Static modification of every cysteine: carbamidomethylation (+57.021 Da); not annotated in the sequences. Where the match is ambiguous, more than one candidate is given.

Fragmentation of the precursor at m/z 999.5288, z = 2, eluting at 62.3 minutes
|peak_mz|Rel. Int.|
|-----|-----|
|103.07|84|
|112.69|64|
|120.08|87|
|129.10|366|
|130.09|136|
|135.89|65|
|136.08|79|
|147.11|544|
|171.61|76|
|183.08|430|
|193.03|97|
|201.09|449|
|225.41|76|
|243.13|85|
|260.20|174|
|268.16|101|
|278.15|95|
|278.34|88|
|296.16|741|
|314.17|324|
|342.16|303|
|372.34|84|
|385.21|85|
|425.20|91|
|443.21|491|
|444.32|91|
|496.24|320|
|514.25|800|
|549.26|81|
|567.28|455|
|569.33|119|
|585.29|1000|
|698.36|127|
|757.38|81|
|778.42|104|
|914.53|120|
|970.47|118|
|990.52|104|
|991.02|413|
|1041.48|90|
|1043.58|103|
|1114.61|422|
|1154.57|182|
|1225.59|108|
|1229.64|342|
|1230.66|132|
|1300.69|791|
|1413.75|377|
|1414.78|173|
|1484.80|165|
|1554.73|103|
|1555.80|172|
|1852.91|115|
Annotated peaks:
129.10: y1-H2O
130.09: y1-NH3
147.11: y1
183.08: b2-H2O
201.09: b2
243.13: int. LE
260.20: y2
296.16: b3-H2O
314.17: b3
385.21: int. LEAA
425.20: b4-H2O
443.21: b4
444.32: y4
496.24: b5-H2O
514.25: b5
567.28: b6-H2O
585.29: b6
698.36: b7
778.42: y15 2+
914.53: y8
990.52: parent-H2O 2+
991.02: parent-NH3 2+
1043.58: y9
1114.61: y10
1229.64: y11
1300.69: y12
1413.75: y13
1484.80: y14
1554.73: b15
Candidates:
1. [Acetyl]-ASLEAAIADAEQRGELAIK	90%
Elemental formula: C85H144N24O31 | Protein match: Keratin, type II cytoskeletal 8 (KRT8, P05787) | Protein positions: 329-347 | Taxon: Homo sapiens | Observed mass: 1997.043 Da | Residues the ladder does not order: A1-S2, Q12-E15, L16-A17

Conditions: Sample organism: Homo sapiens. Recorded for this sample: run type: fraction series; material: kidney cortex biopsy, pooled; fraction: gel slice 13. Protease used: trypsin. The experiment used Q Exactive HF as its mass spectrometer.